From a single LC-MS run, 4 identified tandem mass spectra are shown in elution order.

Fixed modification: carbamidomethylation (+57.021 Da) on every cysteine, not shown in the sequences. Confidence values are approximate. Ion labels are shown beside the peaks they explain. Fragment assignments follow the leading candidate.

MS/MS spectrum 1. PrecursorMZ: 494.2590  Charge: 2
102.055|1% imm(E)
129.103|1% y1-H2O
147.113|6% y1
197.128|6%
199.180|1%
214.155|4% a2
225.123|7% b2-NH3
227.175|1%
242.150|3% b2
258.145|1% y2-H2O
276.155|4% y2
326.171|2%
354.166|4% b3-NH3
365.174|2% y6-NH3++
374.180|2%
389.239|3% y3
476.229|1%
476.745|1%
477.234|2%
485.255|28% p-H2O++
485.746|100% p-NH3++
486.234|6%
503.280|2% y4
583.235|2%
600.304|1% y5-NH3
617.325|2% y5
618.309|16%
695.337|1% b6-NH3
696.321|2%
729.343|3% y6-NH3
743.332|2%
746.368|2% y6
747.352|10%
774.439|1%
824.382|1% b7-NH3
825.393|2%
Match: QLENNIEK (secure, 99%)
Error: +0.2 ppm | Explained intensity: 75% | Measured neutral mass: 986.503 Da

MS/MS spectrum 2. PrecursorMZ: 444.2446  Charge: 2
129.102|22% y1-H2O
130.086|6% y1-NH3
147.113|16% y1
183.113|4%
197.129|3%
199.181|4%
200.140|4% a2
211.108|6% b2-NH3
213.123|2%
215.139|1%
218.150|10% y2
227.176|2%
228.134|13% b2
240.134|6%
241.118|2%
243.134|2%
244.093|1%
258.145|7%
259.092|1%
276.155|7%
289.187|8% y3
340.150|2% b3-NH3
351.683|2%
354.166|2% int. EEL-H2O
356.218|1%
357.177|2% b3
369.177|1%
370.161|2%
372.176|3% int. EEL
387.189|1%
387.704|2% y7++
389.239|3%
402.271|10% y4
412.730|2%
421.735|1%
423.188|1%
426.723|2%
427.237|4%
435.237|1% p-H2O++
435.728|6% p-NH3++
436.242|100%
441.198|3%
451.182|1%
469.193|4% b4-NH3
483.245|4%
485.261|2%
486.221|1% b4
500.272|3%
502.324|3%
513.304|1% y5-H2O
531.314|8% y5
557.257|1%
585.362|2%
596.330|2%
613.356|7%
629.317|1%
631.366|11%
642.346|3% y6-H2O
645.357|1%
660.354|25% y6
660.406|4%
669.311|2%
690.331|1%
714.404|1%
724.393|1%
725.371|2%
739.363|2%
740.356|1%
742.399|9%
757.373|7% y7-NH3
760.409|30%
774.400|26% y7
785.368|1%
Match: LNEELAAK (secure, 99%)
Error: -1.5 ppm | Explained intensity: 42% | Measured neutral mass: 886.475 Da

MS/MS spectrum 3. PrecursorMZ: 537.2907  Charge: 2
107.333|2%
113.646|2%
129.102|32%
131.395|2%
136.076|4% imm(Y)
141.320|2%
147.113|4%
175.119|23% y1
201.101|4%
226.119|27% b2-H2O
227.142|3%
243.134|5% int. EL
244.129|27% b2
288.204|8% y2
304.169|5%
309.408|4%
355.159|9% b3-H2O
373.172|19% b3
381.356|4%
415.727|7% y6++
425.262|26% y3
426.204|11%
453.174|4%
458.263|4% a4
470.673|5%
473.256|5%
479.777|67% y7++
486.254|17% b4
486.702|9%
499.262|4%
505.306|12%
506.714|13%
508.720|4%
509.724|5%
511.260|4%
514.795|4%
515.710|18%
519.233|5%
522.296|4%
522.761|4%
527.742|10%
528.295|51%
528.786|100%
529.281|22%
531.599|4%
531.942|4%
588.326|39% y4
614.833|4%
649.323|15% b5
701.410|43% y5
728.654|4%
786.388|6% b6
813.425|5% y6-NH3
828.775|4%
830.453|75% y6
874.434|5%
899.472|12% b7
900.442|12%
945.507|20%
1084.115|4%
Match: DKELYHLR (secure, 99%)
Error: +0.3 ppm | Explained intensity: 51% | Measured neutral mass: 1072.567 Da

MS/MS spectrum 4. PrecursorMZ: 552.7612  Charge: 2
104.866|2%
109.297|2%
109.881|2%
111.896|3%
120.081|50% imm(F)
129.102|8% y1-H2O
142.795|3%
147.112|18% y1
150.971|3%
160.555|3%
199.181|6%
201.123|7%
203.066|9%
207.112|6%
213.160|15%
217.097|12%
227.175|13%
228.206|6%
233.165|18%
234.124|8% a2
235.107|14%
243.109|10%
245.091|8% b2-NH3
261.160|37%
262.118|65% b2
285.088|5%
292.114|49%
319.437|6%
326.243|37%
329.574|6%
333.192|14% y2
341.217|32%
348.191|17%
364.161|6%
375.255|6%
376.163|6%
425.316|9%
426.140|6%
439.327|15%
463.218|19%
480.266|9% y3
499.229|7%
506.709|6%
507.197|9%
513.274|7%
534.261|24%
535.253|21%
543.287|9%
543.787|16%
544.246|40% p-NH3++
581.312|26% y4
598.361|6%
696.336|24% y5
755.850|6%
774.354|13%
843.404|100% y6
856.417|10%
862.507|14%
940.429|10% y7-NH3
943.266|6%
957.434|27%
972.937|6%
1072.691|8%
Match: FNFDTFWK (secure, 99%)
Error: +0.2 ppm | Explained intensity: 39% | Measured neutral mass: 1103.508 Da

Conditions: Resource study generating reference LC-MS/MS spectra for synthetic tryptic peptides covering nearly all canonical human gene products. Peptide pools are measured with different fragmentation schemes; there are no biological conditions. Peptides were fragmented with HCD. The sample consists of synthetic peptides.